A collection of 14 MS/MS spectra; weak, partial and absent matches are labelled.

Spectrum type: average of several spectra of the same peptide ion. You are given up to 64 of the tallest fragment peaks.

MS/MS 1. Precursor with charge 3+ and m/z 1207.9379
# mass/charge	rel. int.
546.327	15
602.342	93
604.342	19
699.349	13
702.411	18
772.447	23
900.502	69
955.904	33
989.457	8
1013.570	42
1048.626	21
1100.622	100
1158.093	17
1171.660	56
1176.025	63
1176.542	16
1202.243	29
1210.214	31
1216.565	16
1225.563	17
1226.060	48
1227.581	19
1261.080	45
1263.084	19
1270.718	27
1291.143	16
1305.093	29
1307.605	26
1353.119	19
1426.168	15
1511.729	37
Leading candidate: LIVSSHNYEYTPSC[+57.0215]EEITN[+0.9840]LVASIQAVGADIVK
Conf.: medium
Next best: LIVSSHN[+0.9840]YEYTPSC[+57.0215]EEITNLVASIQAVGADIVK [very low]
Positional isomers that this scan does not fully resolve.
Peak annotations, taking the likeliest candidate: 602.342: y6, 772.447: y8, 900.502: y9, 1013.570: y10, 1100.622: y11, 1171.660: y12, 1270.718: y13, 1158.093: y22(2+), 1307.605: b11, 1176.542: b20(2+), 1226.060: b21(2+), 1305.093: b23(2+), 1353.119: b24-NH3(2+), 1202.243: precursor-NH3(3+)

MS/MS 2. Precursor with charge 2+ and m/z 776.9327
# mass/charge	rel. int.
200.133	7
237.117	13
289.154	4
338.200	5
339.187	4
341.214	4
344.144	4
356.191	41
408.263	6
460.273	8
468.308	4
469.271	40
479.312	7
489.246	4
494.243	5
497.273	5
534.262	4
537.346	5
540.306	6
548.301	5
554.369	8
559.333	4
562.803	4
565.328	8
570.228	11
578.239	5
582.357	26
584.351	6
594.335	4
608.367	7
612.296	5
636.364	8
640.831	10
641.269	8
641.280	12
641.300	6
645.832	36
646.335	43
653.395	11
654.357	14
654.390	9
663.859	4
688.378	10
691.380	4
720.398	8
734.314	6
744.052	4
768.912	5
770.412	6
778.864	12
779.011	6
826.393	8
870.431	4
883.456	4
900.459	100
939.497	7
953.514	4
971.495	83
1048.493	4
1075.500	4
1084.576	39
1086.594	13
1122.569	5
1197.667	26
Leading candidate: NLQLLAPDEVELAK
Conf.: high
Theoretical neutral mass: 1551.8508 Da; Matched intensity: 58%
Peak annotations: 460.273: y4, 559.333: y5, 688.378: y6, 900.459: y8, 971.495: y9, 1084.576: y10, 1197.667: y11, 356.191: b3, 469.271: b4, 582.357: b5, 653.395: b6, 654.357: y12-H2O(2+), 565.328: b5-NH3, 636.364: b6-NH3, 200.133: a2, 554.369: a5, 344.144: int(DEV), 468.308: int(LQLL), 570.228: int(PDEVE), 654.390: b6 iso1

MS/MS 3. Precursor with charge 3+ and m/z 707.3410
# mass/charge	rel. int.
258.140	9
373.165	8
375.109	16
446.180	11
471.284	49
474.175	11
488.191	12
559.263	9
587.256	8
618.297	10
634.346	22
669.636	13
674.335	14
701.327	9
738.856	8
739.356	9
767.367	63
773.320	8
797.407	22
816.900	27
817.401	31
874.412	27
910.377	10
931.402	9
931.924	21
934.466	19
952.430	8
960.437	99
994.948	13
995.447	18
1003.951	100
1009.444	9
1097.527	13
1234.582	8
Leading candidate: LSGDDVGELHYHYYPVQK
Conf.: high
Theoretical neutral mass: 2119.0011 Da; Matched intensity: 90%
Peak annotations: 471.284: y4, 634.346: y5, 797.407: y6, 934.466: y7, 1097.527: y8, 1234.582: y9, 674.335: y10(2+), 738.856: y11(2+), 767.367: y12(2+), 816.900: y13(2+), 874.412: y14(2+), 931.924: y15(2+), 960.437: y16(2+), 1003.951: y17(2+), 669.636: y17(3+), 258.140: b3, 373.165: b4, 488.191: b5, 587.256: b6, 773.320: b8, 994.948: y17-H2O(2+), 559.263: a6, 701.327: precursor-H2O(3+), 375.109: int(SGDD), 739.356: y11(2+) iso1, 817.401: y13(2+) iso1, 995.447: y17-H2O(2+) iso1

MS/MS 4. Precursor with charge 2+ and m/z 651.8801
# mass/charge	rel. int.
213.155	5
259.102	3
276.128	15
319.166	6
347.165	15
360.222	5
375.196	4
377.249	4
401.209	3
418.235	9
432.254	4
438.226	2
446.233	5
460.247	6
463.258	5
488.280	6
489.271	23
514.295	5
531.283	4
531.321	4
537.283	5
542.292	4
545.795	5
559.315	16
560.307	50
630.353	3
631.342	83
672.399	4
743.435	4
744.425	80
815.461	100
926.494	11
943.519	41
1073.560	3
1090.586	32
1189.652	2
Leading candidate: LVFQALAAAVSGR
Conf.: high
Theoretical neutral mass: 1301.7456 Da; Matched intensity: 95%
Peak annotations: 319.166: y3, 418.235: y4, 489.271: y5, 560.307: y6, 631.342: y7, 744.425: y8, 815.461: y9, 943.519: y10, 1090.586: y11, 545.795: y11(2+), 1189.652: y12, 213.155: b2, 360.222: b3, 488.280: b4, 559.315: b5, 672.399: b6, 743.435: b7, 401.209: y4-NH3, 926.494: y10-NH3, 463.258: y10-H2O(2+), 1073.560: y11-NH3, 537.283: y11-NH3(2+), 542.292: b5-NH3, 531.321: a5, 276.128: int(FQ), 347.165: int(FQA), 375.196: int(VFQ), 446.233: int(VFQA), 460.247: int(FQAL)

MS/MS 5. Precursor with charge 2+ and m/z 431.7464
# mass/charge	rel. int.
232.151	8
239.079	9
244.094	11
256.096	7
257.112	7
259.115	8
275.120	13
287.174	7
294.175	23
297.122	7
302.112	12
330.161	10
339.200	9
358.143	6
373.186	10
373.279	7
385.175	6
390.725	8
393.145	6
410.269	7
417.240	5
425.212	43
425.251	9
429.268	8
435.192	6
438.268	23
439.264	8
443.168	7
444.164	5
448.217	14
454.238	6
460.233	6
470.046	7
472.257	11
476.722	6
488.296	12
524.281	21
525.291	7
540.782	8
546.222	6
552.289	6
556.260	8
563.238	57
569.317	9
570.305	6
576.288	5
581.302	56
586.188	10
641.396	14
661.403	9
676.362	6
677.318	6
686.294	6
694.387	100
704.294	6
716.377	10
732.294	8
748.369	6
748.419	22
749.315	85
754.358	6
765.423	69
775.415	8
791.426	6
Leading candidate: PAIGVMFK
Conf.: high
Theoretical neutral mass: 861.4782 Da; Matched intensity: 44%
Peak annotations: 294.175: y2, 425.212: y3, 524.281: y4, 581.302: y5, 694.387: y6, 765.423: y7, 339.200: b4, 438.268: b5, 569.317: b6, 716.377: b7, 748.419: y7-NH3, 410.269: a5, 439.264: b5 iso1, 525.291: y4 iso1

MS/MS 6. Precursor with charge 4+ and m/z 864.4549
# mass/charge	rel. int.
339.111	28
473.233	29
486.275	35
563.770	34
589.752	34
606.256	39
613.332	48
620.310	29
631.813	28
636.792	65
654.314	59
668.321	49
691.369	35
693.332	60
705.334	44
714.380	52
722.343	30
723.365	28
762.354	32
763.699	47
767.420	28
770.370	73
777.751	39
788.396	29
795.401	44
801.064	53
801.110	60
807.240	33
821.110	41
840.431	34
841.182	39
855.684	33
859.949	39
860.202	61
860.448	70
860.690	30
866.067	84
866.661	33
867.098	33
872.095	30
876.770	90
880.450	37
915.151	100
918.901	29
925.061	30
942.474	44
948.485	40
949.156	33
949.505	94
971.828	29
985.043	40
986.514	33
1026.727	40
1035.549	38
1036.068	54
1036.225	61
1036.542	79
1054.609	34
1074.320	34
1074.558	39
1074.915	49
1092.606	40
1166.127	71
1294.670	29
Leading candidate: PHDGQAVYSVAFLTAPERPNHINLITAGPVNR
Conf.: fairly high
Theoretical neutral mass: 3453.7906 Da; Matched intensity: 38%
Peak annotations: 613.332: y6, 714.380: y7, 1054.609: y10, 949.505: y17(2+), 985.043: y18(2+), 1035.549: y19(2+), 801.110: y22(3+), 606.256: b6, 705.334: b7, 636.792: b12(2+), 693.332: b13(2+), 801.064: b22(3+), 876.770: b24(3+), 971.828: b27(3+), 770.370: b15-H2O(2+), 859.949: precursor-H2O(4+), 860.202: precursor-NH3(4+), 860.448: precursor-NH3(4+) iso1, 860.690: precursor-NH3(4+) iso2, 1036.068: y19(2+) iso1

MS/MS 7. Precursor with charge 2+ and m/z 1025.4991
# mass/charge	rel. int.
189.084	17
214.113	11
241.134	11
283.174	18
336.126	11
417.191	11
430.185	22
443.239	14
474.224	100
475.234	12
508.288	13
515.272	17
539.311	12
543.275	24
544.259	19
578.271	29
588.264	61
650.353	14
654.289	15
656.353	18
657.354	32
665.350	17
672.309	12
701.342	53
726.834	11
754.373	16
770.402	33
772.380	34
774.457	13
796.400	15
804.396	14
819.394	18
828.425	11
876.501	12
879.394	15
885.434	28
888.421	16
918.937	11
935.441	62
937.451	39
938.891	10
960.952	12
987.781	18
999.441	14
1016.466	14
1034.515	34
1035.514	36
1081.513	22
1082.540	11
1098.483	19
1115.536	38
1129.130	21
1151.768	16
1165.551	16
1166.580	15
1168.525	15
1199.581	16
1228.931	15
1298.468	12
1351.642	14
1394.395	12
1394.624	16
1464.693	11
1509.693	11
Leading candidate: NVTDLLNDMVYALNPSDR
Conf.: high
Theoretical neutral mass: 2048.9837 Da; Matched intensity: 53%
Peak annotations: 474.224: y4, 588.264: y5, 701.342: y6, 772.380: y7, 935.441: y8, 1034.515: y9, 1165.551: y10, 1394.624: y12, 754.373: y13(2+), 918.937: y16(2+), 214.113: b2, 430.185: b4, 543.275: b5, 656.353: b6, 770.402: b7, 885.434: b8, 1016.466: b9, 1115.536: b10, 999.441: b9-NH3, 1098.483: b10-NH3, 515.272: a5, 443.239: int(TDLL), 475.234: y4 iso1, 1035.514: y9 iso1

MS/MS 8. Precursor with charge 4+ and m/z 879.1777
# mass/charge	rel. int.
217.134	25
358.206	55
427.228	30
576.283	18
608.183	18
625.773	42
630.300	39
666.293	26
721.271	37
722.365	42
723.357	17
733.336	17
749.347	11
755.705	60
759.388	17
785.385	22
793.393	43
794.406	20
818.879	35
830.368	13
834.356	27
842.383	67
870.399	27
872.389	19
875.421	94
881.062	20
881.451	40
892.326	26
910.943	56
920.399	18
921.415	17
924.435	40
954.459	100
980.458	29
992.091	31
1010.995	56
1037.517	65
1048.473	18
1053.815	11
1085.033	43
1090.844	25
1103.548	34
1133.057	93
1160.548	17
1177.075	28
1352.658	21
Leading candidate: MLLSMSQEQNSPFLSALTQDTHVLPDFHGNR
Conf.: fairly high
Theoretical neutral mass: 3512.6817 Da; Matched intensity: 54%
Peak annotations: 630.300: y5, 842.383: y7, 818.879: y14(2+), 875.421: y15(2+), 910.943: y16(2+), 954.459: y17(2+), 1010.995: y18(2+), 723.357: y19(3+), 1133.057: y20(2+), 755.705: y20(3+), 358.206: b3, 576.283: b5, 920.399: b8, 1048.473: b9, 1037.517: y9-NH3, 427.228: b4-H2O, 217.134: a2, 921.415: b8 iso1

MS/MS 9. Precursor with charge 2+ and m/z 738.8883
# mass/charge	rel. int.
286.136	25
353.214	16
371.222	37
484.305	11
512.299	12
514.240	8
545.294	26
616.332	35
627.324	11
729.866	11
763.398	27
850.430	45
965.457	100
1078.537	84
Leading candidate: LN[+0.9840]GIIDSFAGEALR
Conf.: high
Theoretical neutral mass: 1475.7620 Da; Matched intensity: 86%
Peak annotations: 545.294: y5, 616.332: y6, 763.398: y7, 850.430: y8, 965.457: y9, 1078.537: y10, 286.136: b3, 512.299: b5, 627.324: b6, 484.305: a5, 729.866: precursor-H2O(2+)

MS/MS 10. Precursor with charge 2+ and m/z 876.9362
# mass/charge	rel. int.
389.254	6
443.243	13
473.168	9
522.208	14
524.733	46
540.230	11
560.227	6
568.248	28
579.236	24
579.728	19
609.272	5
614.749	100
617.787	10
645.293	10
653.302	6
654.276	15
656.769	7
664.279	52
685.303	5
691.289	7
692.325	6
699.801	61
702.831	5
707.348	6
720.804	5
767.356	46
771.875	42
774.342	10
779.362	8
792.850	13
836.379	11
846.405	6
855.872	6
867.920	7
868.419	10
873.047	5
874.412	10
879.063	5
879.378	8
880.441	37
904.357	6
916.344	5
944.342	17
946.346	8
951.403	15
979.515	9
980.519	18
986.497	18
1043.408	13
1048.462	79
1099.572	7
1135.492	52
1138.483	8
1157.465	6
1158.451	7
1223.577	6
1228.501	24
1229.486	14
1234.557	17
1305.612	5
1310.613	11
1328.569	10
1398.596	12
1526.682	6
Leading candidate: LLDTSDEVILNSYDR
Conf.: high
Theoretical neutral mass: 1751.8578 Da; Matched intensity: 20%
Peak annotations: 540.230: y4, 654.276: y5, 767.356: y6, 880.441: y7, 979.515: y8, 1223.577: y10, 1310.613: y11, 1526.682: y13, 443.243: b4, 645.293: b6, 774.342: b7, 986.497: b9, 1099.572: b10, 867.920: precursor-H2O(2+), 868.419: precursor-NH3(2+)

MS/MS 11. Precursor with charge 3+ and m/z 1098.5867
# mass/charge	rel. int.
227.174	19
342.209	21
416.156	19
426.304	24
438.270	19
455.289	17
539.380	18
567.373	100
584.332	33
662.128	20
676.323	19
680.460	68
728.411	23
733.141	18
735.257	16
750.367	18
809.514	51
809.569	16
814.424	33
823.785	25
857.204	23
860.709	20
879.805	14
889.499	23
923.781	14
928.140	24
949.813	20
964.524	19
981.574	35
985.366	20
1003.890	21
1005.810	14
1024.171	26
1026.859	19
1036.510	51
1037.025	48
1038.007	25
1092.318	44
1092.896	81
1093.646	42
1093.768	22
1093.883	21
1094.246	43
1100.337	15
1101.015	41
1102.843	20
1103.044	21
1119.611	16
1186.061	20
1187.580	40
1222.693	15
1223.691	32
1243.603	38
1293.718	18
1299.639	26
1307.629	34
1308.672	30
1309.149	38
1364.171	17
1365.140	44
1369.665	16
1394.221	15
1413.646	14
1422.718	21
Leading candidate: LINLLLENGIEPYVTIFHWDVPQALEEK
Conf.: fairly high
Theoretical neutral mass: 3292.7384 Da; Matched intensity: 37%
Peak annotations: 814.424: y7, 676.323: y11(2+), 1036.510: y17(2+), 1101.015: y18(2+), 1186.061: y20(2+), 1307.629: y22(2+), 1364.171: y23(2+), 227.174: b2, 567.373: b5, 680.460: b6, 809.514: b7, 1093.646: b10, 1222.693: b11, 539.380: a5, 1092.896: precursor-NH3(3+), 1037.025: y17(2+) iso1

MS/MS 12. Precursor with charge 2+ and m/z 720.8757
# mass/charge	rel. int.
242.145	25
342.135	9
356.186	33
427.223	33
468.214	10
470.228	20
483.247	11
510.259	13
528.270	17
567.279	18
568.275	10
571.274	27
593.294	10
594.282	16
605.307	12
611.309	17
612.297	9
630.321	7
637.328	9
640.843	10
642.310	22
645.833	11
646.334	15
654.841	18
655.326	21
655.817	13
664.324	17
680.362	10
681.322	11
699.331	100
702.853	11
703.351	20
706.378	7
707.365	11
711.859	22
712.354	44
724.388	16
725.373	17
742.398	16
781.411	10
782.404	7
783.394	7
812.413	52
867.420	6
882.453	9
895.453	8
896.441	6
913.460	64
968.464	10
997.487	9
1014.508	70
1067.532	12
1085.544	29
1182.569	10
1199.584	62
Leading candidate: LQNATTLGATHTVN
Conf.: high
Theoretical neutral mass: 1439.7369 Da; Matched intensity: 79%
Peak annotations: 470.228: y4, 571.274: y5, 642.310: y6, 699.331: y7, 812.413: y8, 913.460: y9, 1014.508: y10, 1085.544: y11, 1199.584: y12, 664.324: y13(2+), 242.145: b2, 356.186: b3, 427.223: b4, 528.270: b5, 742.398: b7, 605.307: b12(2+), 654.841: b13(2+), 681.322: y7-H2O, 895.453: y9-H2O, 896.441: y9-NH3, 997.487: y10-NH3, 1067.532: y11-H2O, 655.817: y13-NH3(2+), 510.259: b5-H2O, 611.309: b6-H2O, 724.388: b7-H2O, 725.373: b7-NH3, 781.411: b8-H2O, 645.833: b13-H2O(2+), 711.859: precursor-H2O(2+), 712.354: precursor-NH3(2+), 646.334: b13-H2O(2+) iso1, 782.404: b8-H2O iso1, 783.394: b8-H2O iso2

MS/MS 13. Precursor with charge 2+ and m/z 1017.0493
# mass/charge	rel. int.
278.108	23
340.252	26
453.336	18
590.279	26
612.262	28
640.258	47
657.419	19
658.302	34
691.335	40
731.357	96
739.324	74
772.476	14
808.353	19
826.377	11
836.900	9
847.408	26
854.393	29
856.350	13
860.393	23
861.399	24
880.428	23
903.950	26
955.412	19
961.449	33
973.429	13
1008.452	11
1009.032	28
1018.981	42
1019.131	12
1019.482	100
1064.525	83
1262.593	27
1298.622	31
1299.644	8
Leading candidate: LLILGFNSTLTEPVESSGR
Conf.: fairly high
Theoretical neutral mass: 2032.0841 Da; Matched intensity: 30%
Peak annotations: 731.357: y7, 860.393: y8, 961.449: y9, 1262.593: y12, 847.408: y16(2+), 903.950: y17(2+), 340.252: b3, 453.336: b4, 657.419: b6, 861.399: y8 iso1

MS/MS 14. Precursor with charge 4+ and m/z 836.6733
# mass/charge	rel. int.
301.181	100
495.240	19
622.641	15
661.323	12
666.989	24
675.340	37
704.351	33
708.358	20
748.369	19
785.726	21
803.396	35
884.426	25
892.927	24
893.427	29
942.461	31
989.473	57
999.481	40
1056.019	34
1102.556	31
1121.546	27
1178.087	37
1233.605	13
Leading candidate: NHPHGFVAKPESLPDGTVNLMIWQC[+57.0215]TIPGK
Conf.: fairly high
Theoretical neutral mass: 3342.6642 Da; Matched intensity: 83%
Peak annotations: 301.181: y3, 675.340: y6, 803.396: y7, 989.473: y8, 495.240: y8(2+), 1102.556: y9, 1233.605: y10, 892.927: b17(2+), 942.461: b18(2+), 999.481: b19(2+), 1056.019: b20(2+), 704.351: b20(3+), 1121.546: b21(2+), 1178.087: b22(2+), 785.726: b22(3+), 893.427: b17(2+) iso1

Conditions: Sample from Zea mays. Acquired with CID fragmentation.